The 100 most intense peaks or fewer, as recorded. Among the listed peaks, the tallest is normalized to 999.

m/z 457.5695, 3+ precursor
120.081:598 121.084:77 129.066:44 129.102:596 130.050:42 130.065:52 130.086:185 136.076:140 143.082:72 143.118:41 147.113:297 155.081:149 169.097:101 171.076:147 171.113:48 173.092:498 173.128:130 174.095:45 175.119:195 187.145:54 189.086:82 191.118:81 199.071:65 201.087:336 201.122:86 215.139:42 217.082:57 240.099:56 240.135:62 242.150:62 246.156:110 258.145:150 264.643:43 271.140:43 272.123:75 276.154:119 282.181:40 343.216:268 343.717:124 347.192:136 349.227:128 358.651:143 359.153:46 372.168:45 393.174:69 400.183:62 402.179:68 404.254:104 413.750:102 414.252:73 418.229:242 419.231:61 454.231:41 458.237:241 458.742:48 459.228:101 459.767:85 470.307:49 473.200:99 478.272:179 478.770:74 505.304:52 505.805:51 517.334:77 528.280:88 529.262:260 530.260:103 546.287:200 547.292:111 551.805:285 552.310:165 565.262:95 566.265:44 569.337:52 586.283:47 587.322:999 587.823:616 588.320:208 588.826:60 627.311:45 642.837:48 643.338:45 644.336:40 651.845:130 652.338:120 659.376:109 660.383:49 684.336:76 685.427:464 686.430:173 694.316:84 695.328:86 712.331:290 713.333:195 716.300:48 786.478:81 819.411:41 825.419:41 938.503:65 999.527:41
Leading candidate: KYEGSFIQAAEK (confidence 99%)
Mods: none; Elemental formula: C62H95N15O20; Monoisotopic mass: 1369.6878 Da; Error: -0.8 ppm; Explained intensity: 33%; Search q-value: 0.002; Measured neutral mass: 1369.687 Da; Order not fixed by the main ion series: K1-S5
Explained peaks:
mz,ion
120.081,imm. F
121.084,imm. F M+1
129.102,y1-H2O
130.086,y1-NH3
136.076,imm. Y
147.113,y1
258.145,y2-H2O
264.643,y5-H2O++
271.140,internal QAA
272.123,internal AAE
276.154,y2
347.192,y3
400.183,internal QAAE
418.229,y4
419.231,y4 M+1
528.280,y5-H2O
529.262,y5-NH3
546.287,y5
547.292,y5 M+1
565.262,b5
566.265,b5 M+1
659.376,y6
660.383,y6 M+1
684.336,a6
694.316,b6-H2O
712.331,b6
713.333,b6 M+1
825.419,b7

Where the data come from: The sample was prepared from Dicentrarchus labrax. Serum proteins run briefly into SDS-PAGE, excised as a single band, trypsin digested; peptides separated by reverse-phase nanoLC (Vanquish Neo) and analysed label-free on an Orbitrap Exploris 480. Sample details: material: blood serum. Protease: trypsin. Acquired on Orbitrap Exploris 480.